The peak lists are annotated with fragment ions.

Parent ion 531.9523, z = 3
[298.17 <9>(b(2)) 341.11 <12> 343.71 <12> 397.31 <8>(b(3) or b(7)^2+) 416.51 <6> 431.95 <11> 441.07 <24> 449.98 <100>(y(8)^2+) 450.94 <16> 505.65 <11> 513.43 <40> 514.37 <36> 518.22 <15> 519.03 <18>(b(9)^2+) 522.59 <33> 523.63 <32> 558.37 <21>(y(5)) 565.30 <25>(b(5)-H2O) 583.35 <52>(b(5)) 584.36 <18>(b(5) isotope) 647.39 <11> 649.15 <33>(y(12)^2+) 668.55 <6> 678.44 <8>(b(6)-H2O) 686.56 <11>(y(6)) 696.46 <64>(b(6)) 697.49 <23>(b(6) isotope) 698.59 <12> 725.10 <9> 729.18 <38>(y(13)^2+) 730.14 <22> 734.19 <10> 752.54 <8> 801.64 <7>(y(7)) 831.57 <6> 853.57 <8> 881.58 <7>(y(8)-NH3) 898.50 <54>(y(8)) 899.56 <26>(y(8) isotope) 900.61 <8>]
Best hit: HC[Carbamidomethyl]VSVIPDKPSLNK, confident
Modified residues: carbamidomethylation on C2
Calculated mass: 1592.8345 Da
Mass error: +0.4 ppm
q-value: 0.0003
Source protein: Centriolar coiled-coil protein of 110 kDa (CCP110, O43303)
Position in protein: 284-297
Measured neutral mass: 1592.835 Da

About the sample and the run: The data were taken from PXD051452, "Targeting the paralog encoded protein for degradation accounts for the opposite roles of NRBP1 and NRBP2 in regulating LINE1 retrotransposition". Source organism: Homo sapiens. Experimental condition: strain: MCF-7; material: cells; extract: immunoprecipitate, in-gel trypsin digest. Digestion of the proteins employed trypsin. Expect fragment mass errors of up to 0.5 m/z.